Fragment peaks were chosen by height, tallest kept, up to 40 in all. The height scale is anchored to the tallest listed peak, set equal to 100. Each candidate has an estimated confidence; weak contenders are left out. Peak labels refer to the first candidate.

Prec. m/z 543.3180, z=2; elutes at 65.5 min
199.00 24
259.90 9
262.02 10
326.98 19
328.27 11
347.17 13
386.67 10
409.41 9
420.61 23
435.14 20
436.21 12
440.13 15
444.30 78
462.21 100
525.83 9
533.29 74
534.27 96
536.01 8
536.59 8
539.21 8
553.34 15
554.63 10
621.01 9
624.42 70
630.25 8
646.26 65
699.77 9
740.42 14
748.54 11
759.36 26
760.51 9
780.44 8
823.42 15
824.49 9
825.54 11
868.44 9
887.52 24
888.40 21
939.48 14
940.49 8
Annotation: y3 347.17, y4 462.21, y5 533.29, y6 646.26, y7 759.36, y8 887.52, y8++ 444.30, b2 199.00, b4 440.13, b5 553.34, b6 624.42, b8 868.44, b9 939.48, prec-H2O++ 534.27, y7 isotope 760.51, b9 isotope 940.49
Potential peptides:
1) VVQLLADEAK (prob. 0.99)
Modifications: none | Elemental formula: C48H84N12O16 | Monoisotopic mass: 1084.6128 Da | Error: +7.9 ppm | Backbone bonds with an ion: 8 of 9 | Source protein: Electron transfer flavoprotein alpha/beta-subunit (dsmv_2378, S7TTR5) | Organism: Desulfococcus multivorans | Measured neutral mass: 1084.621 Da | Order not fixed by the main ion series: none

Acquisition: The sample is from Desulfococcus multivorans DSM 2059. Sample details: strain: 1be1 (DSM 2059); material: cells; extract: whole-cell lysate, tryptic digest (soluble proteins, shotgun). Peptides were generated by digestion with trypsin. The data come from Bruker Daltonics amaZon series. Fragment masses are of low resolution, good to about 0.5 m/z.